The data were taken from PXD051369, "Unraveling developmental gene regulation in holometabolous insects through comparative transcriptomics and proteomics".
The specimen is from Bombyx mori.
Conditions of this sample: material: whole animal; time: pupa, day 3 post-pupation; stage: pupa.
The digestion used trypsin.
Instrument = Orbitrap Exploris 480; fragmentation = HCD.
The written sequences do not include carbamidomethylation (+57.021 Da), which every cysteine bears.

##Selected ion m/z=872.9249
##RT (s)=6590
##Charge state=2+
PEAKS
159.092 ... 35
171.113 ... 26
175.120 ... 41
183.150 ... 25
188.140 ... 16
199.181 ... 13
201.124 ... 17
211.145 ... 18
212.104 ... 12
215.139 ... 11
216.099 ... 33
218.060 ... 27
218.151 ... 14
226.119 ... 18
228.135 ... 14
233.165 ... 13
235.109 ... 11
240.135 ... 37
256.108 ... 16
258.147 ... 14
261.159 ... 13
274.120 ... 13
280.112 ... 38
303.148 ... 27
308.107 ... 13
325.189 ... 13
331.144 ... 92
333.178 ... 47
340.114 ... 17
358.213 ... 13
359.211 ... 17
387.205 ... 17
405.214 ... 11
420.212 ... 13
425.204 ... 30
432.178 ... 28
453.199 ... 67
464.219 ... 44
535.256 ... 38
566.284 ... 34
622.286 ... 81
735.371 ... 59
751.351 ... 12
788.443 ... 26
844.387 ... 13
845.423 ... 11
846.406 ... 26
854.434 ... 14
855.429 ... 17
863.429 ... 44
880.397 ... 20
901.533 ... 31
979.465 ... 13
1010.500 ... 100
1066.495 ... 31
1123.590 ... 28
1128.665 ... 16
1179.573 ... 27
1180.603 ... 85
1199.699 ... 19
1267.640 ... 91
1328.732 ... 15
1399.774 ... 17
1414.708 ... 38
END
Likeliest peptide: LGCFSGLFQLSAMGEK (prob. 99%)
Modifications: only the fixed ones | Molecular formula: C77H121N19O23S2 | Theoretical neutral mass: 1743.8324 Da | Protein match: Trifunctional purine biosynthetic protein adenosine-3 (A0A8R1WJ54) | Precursor neutral mass: 1743.835 Da | Order taken from the database: L1-G2, G14-K16
Peaks accounted for: y9 at 1010.500; b3 at 331.144; y12 at 1267.640; y11 at 1180.603; y6 at 622.286; y7 at 735.371; y3 at 333.178; y8 at 863.429; y4 at 464.219; internal CF-CO at 280.112; y13 at 1414.708; y5 at 535.256; y10 at 1123.590; internal GC at 218.060; a3 at 303.148; b2 at 171.113; y8-NH3 at 846.406; internal LS at 201.124; y2-H2O at 258.147; internal LF-CO at 233.165; internal LF at 261.159; internal CF at 308.107; internal FSGL at 405.214; y8-H2O at 845.423; internal FS at 235.109